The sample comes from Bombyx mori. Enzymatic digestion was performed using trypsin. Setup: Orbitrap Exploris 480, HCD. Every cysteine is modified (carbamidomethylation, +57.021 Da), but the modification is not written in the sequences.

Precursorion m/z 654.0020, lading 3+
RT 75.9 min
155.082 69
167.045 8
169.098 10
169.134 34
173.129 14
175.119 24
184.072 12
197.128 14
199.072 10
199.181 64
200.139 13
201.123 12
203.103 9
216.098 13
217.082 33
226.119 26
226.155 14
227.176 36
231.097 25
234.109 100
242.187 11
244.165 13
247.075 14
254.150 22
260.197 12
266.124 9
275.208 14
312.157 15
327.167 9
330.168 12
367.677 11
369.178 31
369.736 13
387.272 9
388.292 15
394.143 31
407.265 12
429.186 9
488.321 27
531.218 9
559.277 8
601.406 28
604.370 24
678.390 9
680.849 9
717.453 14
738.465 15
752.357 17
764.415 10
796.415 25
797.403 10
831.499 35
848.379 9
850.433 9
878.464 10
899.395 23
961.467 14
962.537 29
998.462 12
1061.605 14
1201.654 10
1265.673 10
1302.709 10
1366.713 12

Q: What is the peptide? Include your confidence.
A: GPVDPQTGM(ox)VMNITDLKK [99%]

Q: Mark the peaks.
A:
275.208	y2
388.292	y3
604.370	y5
717.453	y6
831.499	y7
962.537	y8
1061.605	y9
1265.673	y11
1366.713	y12
796.415	y14^2
155.082	b2
254.150	b3
369.178	b4
752.357	b8
899.395	b9
998.462	b10
1302.709	y12-64
764.415	y14-64^2
226.155	a3
312.157	PVD internal
327.167	PQT internal
330.168	ITD internal

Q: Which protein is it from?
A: 6-pyruvoyl tetrahydrobiopterin synthase (692791, Q2F6C9), residues 56 to 73 (other genes whose proteins hold it: 1).